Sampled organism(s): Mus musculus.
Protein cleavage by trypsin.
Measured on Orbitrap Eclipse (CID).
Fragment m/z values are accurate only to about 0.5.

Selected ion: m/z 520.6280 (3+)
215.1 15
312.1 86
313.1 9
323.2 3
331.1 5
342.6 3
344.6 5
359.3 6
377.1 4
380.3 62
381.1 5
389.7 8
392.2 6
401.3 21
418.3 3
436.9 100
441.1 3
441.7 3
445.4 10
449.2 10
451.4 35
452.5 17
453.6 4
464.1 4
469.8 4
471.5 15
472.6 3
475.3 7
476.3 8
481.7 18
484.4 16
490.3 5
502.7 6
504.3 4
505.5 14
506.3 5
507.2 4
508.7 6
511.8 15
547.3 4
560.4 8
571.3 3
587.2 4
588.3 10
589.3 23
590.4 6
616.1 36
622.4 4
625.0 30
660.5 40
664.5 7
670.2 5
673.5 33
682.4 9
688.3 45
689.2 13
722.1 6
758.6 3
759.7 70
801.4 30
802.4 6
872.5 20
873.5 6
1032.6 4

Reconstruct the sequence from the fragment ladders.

Given a precursor m/z of 520.6280 and a charge of 3+, the neutral mass equals 1558.862 Da.

The y-ion series, read from the C-terminus, with a start of 19.018 (water plus a proton):
y2 215.1: +196.1 = tentatively P + V, order unknown
y3 312.1: +97.0 = P
y4 441.1: +129.0 = E
y6 688.3: +247.2 = tentatively C(+57.02) + S, order unknown
y7 801.4: +113.1 = L/I
Beyond the last y ion, up to the whole peptide (MH+): 758.5 = unidentified residues

Beginning at a proton (1.007), read the b ions from the N-terminus:
b1 418.3: +417.3 = L/I with the terminal +304.21
b2 547.3: +129.0 = E
b3 660.5: +113.2 = L/I
b5 872.5: +212.0 = tentatively D + P, or L/I + V, order unknown
b6 1032.6: +160.1 = C(+57.02)

Joining the ladders at b 660.5 and y 801.4: 99.0 = V
Joining the ladders at b 1032.6 and y 441.1: 87.2 = S

These singly charged ions give only part of the sequence: [TMTpro]-LELVLC[Carbamidomethyl]SEP[gap 196.1]. L is written for L/I.

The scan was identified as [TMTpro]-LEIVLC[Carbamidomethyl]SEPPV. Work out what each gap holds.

- PV: calculated 196.121, observed 196.1
The peptide's calculated mass is 1558.860 Da.

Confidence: 99%
Annotation: 215.1 = y2 +PV | 312.1 = y3 +P | 441.1 = y4 +E | 688.3 = y6 +C[Carbamidomethyl]S | 801.4 = y7 +L | 418.3 = b1 +[TMTpro]-L | 547.3 = b2 +E | 660.5 = b3 +I | 380.3 = b4++ +V | 872.5 = b5 +L | 436.9 = b5++ | 1032.6 = b6 +C[Carbamidomethyl] | 560.4 = b7++ +S | 625.0 = b8++ +E | 673.5 = b9++ +P | 616.1 = b8-H2O++ | 689.2 = y6 M+1 | 802.4 = y7 M+1 | 873.5 = b5 M+1